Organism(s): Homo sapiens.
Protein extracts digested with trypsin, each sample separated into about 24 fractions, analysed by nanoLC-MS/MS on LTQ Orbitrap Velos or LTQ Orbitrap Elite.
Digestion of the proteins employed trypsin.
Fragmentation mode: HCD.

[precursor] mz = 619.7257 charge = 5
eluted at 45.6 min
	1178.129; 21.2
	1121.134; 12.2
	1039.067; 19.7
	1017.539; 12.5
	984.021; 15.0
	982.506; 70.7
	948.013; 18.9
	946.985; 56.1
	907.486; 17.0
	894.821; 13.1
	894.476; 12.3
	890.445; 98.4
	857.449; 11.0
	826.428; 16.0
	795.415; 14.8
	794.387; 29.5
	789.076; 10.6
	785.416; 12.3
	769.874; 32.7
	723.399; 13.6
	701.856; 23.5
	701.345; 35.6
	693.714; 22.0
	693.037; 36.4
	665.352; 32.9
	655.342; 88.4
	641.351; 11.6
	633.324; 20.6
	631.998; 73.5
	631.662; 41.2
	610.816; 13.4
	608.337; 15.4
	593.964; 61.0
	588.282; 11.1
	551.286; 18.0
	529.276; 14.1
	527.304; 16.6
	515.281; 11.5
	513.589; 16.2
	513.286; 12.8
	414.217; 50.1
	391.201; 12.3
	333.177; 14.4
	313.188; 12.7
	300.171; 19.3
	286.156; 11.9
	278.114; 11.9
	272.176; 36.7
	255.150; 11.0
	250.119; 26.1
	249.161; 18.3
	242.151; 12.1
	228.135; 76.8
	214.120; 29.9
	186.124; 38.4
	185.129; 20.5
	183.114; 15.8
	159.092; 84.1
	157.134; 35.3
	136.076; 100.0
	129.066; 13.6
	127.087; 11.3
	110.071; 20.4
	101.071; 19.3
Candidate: GAVWLNVNYLALGALHHYGHLEGPHQAR isolated at M+1, very likely, 85%
Modified residues: none | Calculated mass: 3092.5845 Da | Explained intensity: 83% | Protein's organism: Homo sapiens | Observed mass: 3093.592 Da (M+1 peak)
Labelled peaks: 136.076 [immonium Y] | 890.445 [y16^2] | 655.342 [y18^3] | 159.092 [immonium W] | 228.135 [b3] | 631.998 [y17^3 isotope] | 982.506 [y18^2] | 593.964 [y16^3] | 946.985 [y17^2] | 414.217 [b4] | 631.662 [y17^3] | 186.124 [int. NV-28] | 272.176 [int. WL-28] | 693.037 [y19^3] | 701.345 [y12^2] | 157.134 [int. LA-28] | 665.352 [y6] | 769.874 [y13^2] | 214.120 [int. NV] | 794.387 [y7] | 250.119 [int. NY-28] | 185.129 [int. LA] | 110.071 [immonium H] | 1039.067 [y19^2] | 300.171 [int. WL] | 101.071 [a2] | 551.286 [y10^2] | 907.486 [y8] | 527.304 [b5] | 513.589 [y13^3] | 826.428 [y14^2] | 608.337 [y5] | 333.177 [y6^2] | 723.399 [b7-17] | 129.066 [b2] | 513.286 [int. VWLN] | 313.188 [int. ALGA] | 1017.539 [b9] | 391.201 [int. NYL] | 785.416 [y21^3] | 242.151 [int. ALG] | 286.156 [int. VW] | 278.114 [int. NY] | 641.351 [b6]